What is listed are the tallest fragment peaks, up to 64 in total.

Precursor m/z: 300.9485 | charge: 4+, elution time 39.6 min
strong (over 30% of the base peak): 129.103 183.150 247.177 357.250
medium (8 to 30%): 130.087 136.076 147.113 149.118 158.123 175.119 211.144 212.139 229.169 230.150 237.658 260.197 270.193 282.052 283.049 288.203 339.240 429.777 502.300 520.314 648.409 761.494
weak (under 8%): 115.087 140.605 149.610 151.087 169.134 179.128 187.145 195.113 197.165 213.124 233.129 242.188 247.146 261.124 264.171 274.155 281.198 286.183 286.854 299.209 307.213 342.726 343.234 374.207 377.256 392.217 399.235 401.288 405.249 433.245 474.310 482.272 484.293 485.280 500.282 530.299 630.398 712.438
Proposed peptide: KTIPIKYPLK [99%]
Chemical formula: C59H101N13O13
Theoretical neutral mass: 1199.7642 Da
Precursor mass error: +0.6 ppm
Share of listed intensity explained: 51%
Protein match: Isoleucine--tRNA ligase, cytoplasmic (IARS1, P41252)
Organism: Homo sapiens
Measured neutral mass: 1199.765 Da
Order not shown by the fragments: K1-T2
Peak labels: {"129.103": "y1-H2O", "130.087": "y1-NH3", "136.076": "immonium Y", "147.113": "y1", "179.128": "y3(2+)", "212.139": "b2-H2O", "213.124": "b2-NH3", "230.150": "b2", "242.188": "y2-H2O", "260.197": "y2", "286.854": "y7(3+)", "339.240": "y3-H2O", "343.234": "b3", "357.250": "y3", "374.207": "int. YPL", "405.249": "int. IKY", "429.777": "y7(2+)", "502.300": "y4-H2O", "520.314": "y4", "648.409": "y5", "712.438": "int. PIKYPL", "761.494": "y6"}

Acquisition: Sample organism: Homo sapiens. Digestion was done with trypsin. Dissociation method: HCD.